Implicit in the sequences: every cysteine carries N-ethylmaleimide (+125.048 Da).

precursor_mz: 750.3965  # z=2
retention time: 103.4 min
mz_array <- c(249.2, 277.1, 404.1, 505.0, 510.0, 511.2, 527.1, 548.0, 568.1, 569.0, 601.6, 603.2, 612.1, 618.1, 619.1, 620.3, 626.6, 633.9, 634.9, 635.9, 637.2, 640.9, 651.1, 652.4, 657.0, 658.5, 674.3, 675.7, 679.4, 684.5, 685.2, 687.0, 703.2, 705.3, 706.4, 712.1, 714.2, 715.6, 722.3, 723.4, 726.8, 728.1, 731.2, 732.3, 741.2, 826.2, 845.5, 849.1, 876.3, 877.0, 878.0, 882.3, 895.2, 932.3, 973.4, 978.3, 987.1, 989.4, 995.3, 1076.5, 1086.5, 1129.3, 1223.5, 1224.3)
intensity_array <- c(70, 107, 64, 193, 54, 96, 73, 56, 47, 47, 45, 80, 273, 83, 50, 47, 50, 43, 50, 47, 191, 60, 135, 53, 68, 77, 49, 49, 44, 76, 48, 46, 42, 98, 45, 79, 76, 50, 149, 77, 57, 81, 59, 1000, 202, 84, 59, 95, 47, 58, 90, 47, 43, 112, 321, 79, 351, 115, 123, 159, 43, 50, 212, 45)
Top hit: LYFSGSNLLTWAK - very strong, 99%
Chemical formula: C72H106N16O19 | Theoretical neutral mass: 1498.7820 Da | Precursor error: -2.4 ppm | Intensity explained: 37% | Bonds covered: 9 of 12 | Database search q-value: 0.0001
Assigned peaks: b2 = 277.1; y3 = 404.1; y4 = 505.0; b4 = 511.2; b5 = 568.1; y11-H2O 2+ = 603.2; y11 2+ = 612.1; y5 = 618.1; b6-H2O = 637.2; y6-NH3 = 714.2; y6 = 731.2; precursor-H2O 2+ = 741.2; y7 = 845.5; b8 = 882.3; y8 = 932.3; b9-NH3 = 978.3; y9 = 989.4; b9 = 995.3; y10 = 1076.5; y11 = 1223.5; y11 isotope = 1224.3

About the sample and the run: Digestion of the proteins employed trypsin. Recorded with CID fragmentation (instrument: Orbitrap Fusion Lumos). The fragment scans are low resolution (about ±0.5 m/z).